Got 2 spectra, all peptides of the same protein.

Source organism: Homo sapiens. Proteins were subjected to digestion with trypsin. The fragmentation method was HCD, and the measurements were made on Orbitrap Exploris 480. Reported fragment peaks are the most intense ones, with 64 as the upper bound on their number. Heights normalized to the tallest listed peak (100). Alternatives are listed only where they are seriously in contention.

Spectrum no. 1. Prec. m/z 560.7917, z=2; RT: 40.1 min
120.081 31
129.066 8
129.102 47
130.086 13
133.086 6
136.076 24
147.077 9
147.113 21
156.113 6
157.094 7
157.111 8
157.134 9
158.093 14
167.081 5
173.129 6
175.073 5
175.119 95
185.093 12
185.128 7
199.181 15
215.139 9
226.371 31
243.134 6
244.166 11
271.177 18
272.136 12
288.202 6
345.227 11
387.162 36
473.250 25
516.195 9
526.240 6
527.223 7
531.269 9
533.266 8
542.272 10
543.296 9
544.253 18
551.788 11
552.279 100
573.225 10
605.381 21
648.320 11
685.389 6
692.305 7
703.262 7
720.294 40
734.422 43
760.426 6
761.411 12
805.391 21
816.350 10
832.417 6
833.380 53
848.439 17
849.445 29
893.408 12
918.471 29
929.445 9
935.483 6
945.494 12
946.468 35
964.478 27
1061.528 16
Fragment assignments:
175.119	y1
288.202	y2
605.381	y5
734.422	y6
849.445	y7
964.478	y8
272.136	b2
387.162	b3
573.225	b5
720.294	b6
833.380	b7
946.468	b8
158.093	y1-NH3
271.177	y2-NH3
832.417	y7-NH3
703.262	b6-NH3
816.350	b7-NH3
929.445	b8-NH3
692.305	a6
918.471	a8
551.788	p-H2O++
552.279	p-NH3++
120.081	F immonium
Putative IDs:
  RDDEGFIIR (0.99)

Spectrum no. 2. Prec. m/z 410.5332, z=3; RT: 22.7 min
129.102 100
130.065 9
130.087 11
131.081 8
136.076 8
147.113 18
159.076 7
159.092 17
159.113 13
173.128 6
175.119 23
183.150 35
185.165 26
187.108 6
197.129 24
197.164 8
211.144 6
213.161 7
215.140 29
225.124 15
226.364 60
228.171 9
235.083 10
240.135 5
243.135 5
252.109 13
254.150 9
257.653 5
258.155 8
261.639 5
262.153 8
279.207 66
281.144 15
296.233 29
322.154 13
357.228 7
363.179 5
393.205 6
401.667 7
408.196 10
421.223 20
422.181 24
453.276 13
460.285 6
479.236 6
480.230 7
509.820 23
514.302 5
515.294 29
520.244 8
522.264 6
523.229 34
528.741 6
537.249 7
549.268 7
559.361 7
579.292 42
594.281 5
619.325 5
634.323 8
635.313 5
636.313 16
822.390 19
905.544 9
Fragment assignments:
175.119	y1
262.153	y2
422.181	y3
523.229	y4
636.313	y5
822.390	y6
480.230	y7++
537.249	y8++
408.196	b3
594.281	b4
528.741	y8-NH3++
129.102	a1
159.092	W immonium
Putative IDs:
  [+57.0215]-VNHWLTC[+57.0215]SR (0.85)

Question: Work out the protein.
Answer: Unconventional myosin-VI (MYO6, Q9UM54).

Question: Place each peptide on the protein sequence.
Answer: RDDEGFIIR (572-580), VNHWLTCSR (784-792).

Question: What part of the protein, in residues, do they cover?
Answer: Out of 1294 residues, 18; that is 1%.